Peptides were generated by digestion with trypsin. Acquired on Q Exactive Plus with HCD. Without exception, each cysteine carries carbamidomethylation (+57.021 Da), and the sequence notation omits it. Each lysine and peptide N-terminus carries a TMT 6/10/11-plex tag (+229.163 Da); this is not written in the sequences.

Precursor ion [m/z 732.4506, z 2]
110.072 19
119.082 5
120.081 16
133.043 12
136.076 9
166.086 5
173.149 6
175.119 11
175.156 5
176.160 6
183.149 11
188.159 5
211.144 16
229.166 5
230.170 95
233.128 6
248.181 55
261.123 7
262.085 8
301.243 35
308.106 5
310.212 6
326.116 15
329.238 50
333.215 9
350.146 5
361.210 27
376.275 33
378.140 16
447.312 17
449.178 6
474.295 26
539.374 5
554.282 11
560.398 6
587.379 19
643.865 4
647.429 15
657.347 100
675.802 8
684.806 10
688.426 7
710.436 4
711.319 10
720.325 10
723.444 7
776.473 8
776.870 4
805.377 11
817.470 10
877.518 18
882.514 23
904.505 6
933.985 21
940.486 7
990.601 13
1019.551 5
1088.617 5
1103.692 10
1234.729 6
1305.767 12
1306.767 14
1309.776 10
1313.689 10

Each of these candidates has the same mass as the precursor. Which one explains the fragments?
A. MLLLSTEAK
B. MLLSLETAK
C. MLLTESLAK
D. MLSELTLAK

C, that is, MLLTESLAK. Matched b and y ion counts: 9 for A, 9 for B, 15 for C and 9 for D.

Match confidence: firm, 99%
Explained peaks: 230.170 tag ion, 376.275 y1, 361.210 b1, 474.295 b2, 587.379 b3, 877.518 y6, 447.312 y2, 647.429 y4, 990.601 y7, 1103.692 y8, 817.470 b5, 333.215 a1, 776.473 y5, 723.444 precursor-H2O(2+), 688.426 b4, 904.505 b6, 560.398 y3, 1088.617 b8